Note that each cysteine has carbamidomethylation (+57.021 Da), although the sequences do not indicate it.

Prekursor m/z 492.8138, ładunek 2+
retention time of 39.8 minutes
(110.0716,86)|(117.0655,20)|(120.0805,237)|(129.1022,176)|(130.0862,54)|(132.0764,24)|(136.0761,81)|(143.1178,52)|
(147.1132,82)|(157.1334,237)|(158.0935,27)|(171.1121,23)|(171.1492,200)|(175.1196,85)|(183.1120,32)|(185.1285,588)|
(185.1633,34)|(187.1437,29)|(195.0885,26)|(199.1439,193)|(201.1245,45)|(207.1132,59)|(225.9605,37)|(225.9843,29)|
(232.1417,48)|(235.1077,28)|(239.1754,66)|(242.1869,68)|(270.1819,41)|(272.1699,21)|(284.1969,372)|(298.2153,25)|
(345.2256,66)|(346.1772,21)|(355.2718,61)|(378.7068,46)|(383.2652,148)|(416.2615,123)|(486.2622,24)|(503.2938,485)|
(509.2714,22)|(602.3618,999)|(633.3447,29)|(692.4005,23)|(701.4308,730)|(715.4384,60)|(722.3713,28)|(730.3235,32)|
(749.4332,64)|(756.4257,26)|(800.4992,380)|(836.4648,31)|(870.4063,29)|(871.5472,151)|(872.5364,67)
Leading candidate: LAVVVSALGR [99%]
Modified residues: none
Monoisotopic mass: 983.6128 Da
Precursor error: +0.3 ppm
Matched intensity: 73%
Backbone bonds with an ion: 8 of 9
Source protein: Beta-type globin (SMAX5B_020227, A0A2U9CN82)
Precursor neutral mass: 983.613 Da
Termini: one end was not made by the enzyme
Assigned peaks: {"y1+ +R": 175.1196, "y2+ +G": 232.1417, "y3+ +L": 345.2256, "y4+ +A": 416.2615, "y5+ +S": 503.2938, "y6+ +V": 602.3618, "y7+ +V": 701.4308, "y8+ +V": 800.4992, "b2+ +LA": 185.1285, "b3+ +V": 284.1969, "b4+ +V": 383.2652, "y1-NH3+": 158.0935, "y5-NH3+": 486.2622, "a2+": 157.1334, "a4+": 355.2718, "internal AV-CO": 143.1178, "internal AV": 171.1121, "internal VV-CO": 171.1492, "internal VV": 199.1439, "internal AVV": 270.1819, "internal VVV": 298.2153}

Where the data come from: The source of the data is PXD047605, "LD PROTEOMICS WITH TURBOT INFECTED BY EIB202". The analysed material came from Scophthalmus maximus. Experimental condition: material: liver lipid droplets; time: 48 hours post-injection; treatment: PBS injection (control). The peptides result from digestion with trypsin. MS2 spectra: HCD, acquired on Q Exactive HF.